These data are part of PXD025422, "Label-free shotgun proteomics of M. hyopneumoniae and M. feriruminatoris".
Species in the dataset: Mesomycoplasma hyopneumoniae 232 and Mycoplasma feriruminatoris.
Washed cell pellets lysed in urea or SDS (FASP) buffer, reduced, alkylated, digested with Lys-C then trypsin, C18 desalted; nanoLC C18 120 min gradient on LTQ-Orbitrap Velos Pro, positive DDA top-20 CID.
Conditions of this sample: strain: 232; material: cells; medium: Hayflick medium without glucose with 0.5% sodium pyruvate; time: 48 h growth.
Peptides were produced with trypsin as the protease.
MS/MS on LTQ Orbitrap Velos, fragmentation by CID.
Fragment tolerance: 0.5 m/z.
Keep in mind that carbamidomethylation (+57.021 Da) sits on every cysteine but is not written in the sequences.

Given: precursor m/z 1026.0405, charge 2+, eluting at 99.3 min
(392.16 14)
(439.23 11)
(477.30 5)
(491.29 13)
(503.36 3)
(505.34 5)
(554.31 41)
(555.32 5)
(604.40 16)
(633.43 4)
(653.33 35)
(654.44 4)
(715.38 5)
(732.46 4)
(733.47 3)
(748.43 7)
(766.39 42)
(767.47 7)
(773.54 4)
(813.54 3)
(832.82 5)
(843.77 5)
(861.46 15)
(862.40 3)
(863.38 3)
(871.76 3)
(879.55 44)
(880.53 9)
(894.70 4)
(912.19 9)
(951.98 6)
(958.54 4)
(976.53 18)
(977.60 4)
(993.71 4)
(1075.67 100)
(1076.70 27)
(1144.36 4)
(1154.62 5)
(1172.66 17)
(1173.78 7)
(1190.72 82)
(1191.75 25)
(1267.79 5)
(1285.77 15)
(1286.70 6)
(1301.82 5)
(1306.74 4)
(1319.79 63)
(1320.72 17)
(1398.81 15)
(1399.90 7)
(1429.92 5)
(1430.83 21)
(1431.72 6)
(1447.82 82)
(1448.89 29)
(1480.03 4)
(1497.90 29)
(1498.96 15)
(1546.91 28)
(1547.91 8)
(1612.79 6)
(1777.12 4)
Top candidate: IDYLVQEDPVLLVDYTR
Chance of being right: 99%
Runners-up: none
Molecular formula: C94H147N21O30
Precursor mass error: +2.0 ppm
Matched intensity: 92%
Backbone bonds with an ion: 12 of 16
Source protein: PB1 domain-containing protein (mhp683, Q5ZZM4)
Neutral mass: 2050.066 Da
Residues the ladder does not order: I1-D2, P9-V10, Y15-R17
Annotation:
(392.16 14) [b3]
(439.23 11) [y3]
(477.30 5) [a4]
(491.29 13) [unknown]
(503.36 3) [unknown]
(505.34 5) [b4]
(554.31 41) [y4]
(555.32 5) [y4+i]
(604.40 16) [b5]
(633.43 4) [unknown]
(653.33 35) [y5]
(654.44 4) [y5+i]
(715.38 5) [b6-NH3]
(732.46 4) [b6]
(733.47 3) [unknown]
(748.43 7) [y6-H2O]
(766.39 42) [y6]
(767.47 7) [y6+i]
(773.54 4) [unknown]
(813.54 3) [unknown]
(832.82 5) [unknown]
(843.77 5) [unknown]
(861.46 15) [b7]
(862.40 3) [b7+i]
(863.38 3) [unknown]
(871.76 3) [unknown]
(879.55 44) [y7]
(880.53 9) [y7+i]
(894.70 4) [unknown]
(912.19 9) [y15^2]
(951.98 6) [unknown]
(958.54 4) [b8-H2O]
(976.53 18) [b8]
(977.60 4) [b8+i]
(993.71 4) [unknown]
(1075.67 100) [y9]
(1076.70 27) [y9+i]
(1144.36 4) [unknown]
(1154.62 5) [b10-H2O]
(1172.66 17) [b10]
(1173.78 7) [b10+i]
(1190.72 82) [y10]
(1191.75 25) [y10+i]
(1267.79 5) [b11-H2O]
(1285.77 15) [b11]
(1286.70 6) [b11+i]
(1301.82 5) [y11-H2O]
(1306.74 4) [unknown]
(1319.79 63) [y11]
(1320.72 17) [y11+i]
(1398.81 15) [b12]
(1399.90 7) [b12+i]
(1429.92 5) [y12-H2O]
(1430.83 21) [y12-NH3]
(1431.72 6) [y12-NH3+i]
(1447.82 82) [y12]
(1448.89 29) [y12+i]
(1480.03 4) [unknown]
(1497.90 29) [b13]
(1498.96 15) [b13+i]
(1546.91 28) [y13]
(1547.91 8) [y13+i]
(1612.79 6) [b14]
(1777.12 4) [unknown]